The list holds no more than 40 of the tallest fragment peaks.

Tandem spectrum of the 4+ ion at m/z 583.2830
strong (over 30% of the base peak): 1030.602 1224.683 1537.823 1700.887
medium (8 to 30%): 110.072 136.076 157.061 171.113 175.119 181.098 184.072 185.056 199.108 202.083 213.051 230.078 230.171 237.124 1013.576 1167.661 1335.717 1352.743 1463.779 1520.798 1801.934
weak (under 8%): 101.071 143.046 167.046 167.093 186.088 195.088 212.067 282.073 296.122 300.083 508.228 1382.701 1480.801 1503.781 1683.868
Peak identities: y1 175.119 | y6 1030.602 | y7 1167.661 | y8 1224.683 | y9 1352.743 | y10 1480.801 | y11 1537.823 | y12 1700.887 | y13 1801.934 | b2 230.078 | y6-NH3 1013.576 | y9-NH3 1335.717 | y10-NH3 1463.779 | y11-NH3 1520.798 | y12-NH3 1683.868 | b2-H2O 212.067 | b2-NH3 213.051 | b3-NH3 300.083 | a2 202.083 | int. GH-CO 167.093 | int. PT-CO 171.113 | int. PT-H2O 181.098 | int. GQ 186.088 | int. GH 195.088 | int. PT 199.108 | immonium Q 101.071 | immonium H 110.072 | immonium Y 136.076 | cleaved tag 230.171
Plausible peptides:
1. NDSDPTYGQQGHPNTWK(tmt)R, probability 99%
Formula: C97[13C]4H149N30[15N]O33; Theoretical neutral mass: 2329.1039 Da; Mass error: -0.4 ppm; Cleavages seen: 10 of 17; Organism: Homo sapiens; Measured neutral mass: 2329.103 Da

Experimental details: The analysed material came from Homo sapiens. Sample details: strain: iPSC line with NKX2-1 GFP and SFTPC tdTomato reporters; material: iPSC-derived alveolar epithelial type 2 cells; genotype: doxycycline-inducible KRAS G12D in AAVS1; extract: whole proteome; tmt mix: doxycycline vs vehicle. Digestion of the proteins employed trypsin. Analysis was carried out on Q Exactive HF-X. Where isotope peaks gave a fragment's charge, it was converted to its singly charged m/z.